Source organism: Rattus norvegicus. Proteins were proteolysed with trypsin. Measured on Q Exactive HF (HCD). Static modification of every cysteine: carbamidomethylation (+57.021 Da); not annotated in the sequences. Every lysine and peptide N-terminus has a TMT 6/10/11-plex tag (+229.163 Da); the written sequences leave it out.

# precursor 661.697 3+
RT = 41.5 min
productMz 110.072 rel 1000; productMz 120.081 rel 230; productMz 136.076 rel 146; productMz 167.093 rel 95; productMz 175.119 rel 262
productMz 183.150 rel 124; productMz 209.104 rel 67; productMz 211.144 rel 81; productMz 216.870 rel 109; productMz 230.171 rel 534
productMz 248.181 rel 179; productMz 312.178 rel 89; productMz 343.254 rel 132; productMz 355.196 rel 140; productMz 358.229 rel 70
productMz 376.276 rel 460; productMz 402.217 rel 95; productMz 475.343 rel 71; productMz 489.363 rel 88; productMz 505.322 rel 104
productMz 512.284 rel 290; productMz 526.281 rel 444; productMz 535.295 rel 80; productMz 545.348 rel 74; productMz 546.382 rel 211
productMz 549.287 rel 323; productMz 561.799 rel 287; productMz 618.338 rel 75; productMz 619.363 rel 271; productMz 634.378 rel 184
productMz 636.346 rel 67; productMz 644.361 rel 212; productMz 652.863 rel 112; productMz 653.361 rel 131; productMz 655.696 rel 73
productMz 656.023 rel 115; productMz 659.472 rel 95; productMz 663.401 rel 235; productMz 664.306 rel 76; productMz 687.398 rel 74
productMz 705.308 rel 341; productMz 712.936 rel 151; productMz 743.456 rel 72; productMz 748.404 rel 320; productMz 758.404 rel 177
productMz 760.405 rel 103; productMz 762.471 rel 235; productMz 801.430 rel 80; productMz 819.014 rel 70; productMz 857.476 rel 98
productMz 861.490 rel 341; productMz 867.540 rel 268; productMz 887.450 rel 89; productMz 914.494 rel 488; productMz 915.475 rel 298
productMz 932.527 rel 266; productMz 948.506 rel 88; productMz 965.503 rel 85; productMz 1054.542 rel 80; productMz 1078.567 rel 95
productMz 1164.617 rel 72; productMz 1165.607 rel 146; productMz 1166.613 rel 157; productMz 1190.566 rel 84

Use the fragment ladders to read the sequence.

Neutral mass 1982.069 Da (precursor m/z 661.697, 3+).

y series, read from the C-terminus, beginning at water plus a proton (19.018):
y1 376.276: +357.258 = K(+229.16)
y2 505.322: +129.046 = E
y3 619.363: +114.041 = N
y4 748.404: +129.041 = E
y5 861.490: +113.086 = L/I
y6 932.527: +71.037 = A
From the last y ion to the intact peptide (MH+): 1050.55 = a gap, left open

Beginning at a proton (1.007), read the b ions from the N-terminus:
b1 343.254: +342.247 = L/I with the terminal +229.16
b3 644.361: +301.107 = possibly D + W
b4 758.404: +114.043 = N
b5 857.476: +99.072 = V
b6 914.494: +57.018 = G

From b 914.494, y 932.527 and the neutral mass: 137.06 = H

Result: L[301.107 Da]NVGHALENEK, incomplete where a mass is shown. Leu and Ile weigh the same, so both are written L.

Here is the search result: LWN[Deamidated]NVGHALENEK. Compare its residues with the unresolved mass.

Gap 301.107 -> WN[Deamidated] (301.106)
The whole peptide comes to 1982.063 Da, against 1982.069 measured.

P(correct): 0.95
Interpreted peaks:
110.07  imm(H)
230.17  cleaved tag
914.49  b6
376.28  y1
526.28  b7++
861.49  y5
748.40  y4
561.80  b8++
619.36  y3
932.53  y6
644.36  b3
758.40  b4
343.25  b1
656.02  parent-NH3+++
505.32  y2
857.48  b5
535.30  y7++
618.34  b9++
655.70  parent-H2O+++
209.10  int(HA)